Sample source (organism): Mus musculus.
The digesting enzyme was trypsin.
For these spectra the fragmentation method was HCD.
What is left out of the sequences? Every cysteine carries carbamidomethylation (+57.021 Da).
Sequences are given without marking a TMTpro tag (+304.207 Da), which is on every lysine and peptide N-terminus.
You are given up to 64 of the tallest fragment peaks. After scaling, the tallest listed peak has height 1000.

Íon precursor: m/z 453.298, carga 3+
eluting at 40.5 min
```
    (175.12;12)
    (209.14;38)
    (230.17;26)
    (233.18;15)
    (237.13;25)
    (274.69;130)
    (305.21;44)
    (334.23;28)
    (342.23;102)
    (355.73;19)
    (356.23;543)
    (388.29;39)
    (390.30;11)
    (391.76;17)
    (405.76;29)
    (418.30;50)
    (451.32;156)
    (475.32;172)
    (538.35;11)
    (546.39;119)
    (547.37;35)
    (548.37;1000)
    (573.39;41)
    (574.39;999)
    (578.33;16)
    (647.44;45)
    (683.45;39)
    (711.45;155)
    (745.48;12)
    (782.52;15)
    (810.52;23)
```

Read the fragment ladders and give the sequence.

Neutral mass 1356.872 Da (precursor m/z 453.298, 3+).

y series, reading in from the C-terminus, initial value water plus a proton (19.018):
y1 451.32: +432.30 = K(+304.21)
y2 548.37: +97.05 = P
y3 647.44: +99.07 = V
Delta (MH+ - last y): 710.44 = residues left unassigned

Reading the b ions from the N-terminus, with a proton (1.007) as the start:
b1 418.30: +417.29 = L/I with the terminal +304.21
b2 475.32: +57.02 = G
b3 574.39: +99.07 = V
b4 711.45: +137.06 = H
b5 810.52: +99.07 = V
From: last b ion; to: whole peptide (MH+ - H2O); difference: 529.35 = tentatively K(+304.21) + P, order unknown

Assigned peptide IGVHVPK, theoretical mass 1356.874 Da. The mass differences alone cannot distinguish L from I.

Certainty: very high
Fragment matches:
mz,ion
209.14,int VH-CO
237.13,int VH
274.69,y2(2+)
305.21,whole tag
356.23,b4(2+)
390.30,a1
405.76,b5(2+)
418.30,b1
451.32,y1
475.32,b2
546.39,a3
548.37,y2
574.39,b3
647.44,y3
683.45,a4
711.45,b4
782.52,a5
810.52,b5